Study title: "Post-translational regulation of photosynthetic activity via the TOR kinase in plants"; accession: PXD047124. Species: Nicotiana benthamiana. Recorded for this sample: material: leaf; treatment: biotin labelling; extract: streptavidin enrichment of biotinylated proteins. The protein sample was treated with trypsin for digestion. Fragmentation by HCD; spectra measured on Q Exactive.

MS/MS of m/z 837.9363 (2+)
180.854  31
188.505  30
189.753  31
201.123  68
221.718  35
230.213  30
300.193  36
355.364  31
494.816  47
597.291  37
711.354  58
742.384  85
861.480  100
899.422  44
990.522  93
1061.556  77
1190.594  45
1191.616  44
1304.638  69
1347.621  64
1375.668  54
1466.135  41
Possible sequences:
* SLVANEAESAGSSALLR | 0.90
Modified residues: none; Share of listed intensity explained: 50%; Bond coverage: 7 of 16; Measured neutral mass: 1673.858 Da
Assigned peaks:
b2: 201.123
b3: 300.193
b6-NH3: 597.291
y9: 861.480
y10: 990.522
y11: 1061.556
y12: 1190.594
y13: 1304.638
y14: 1375.668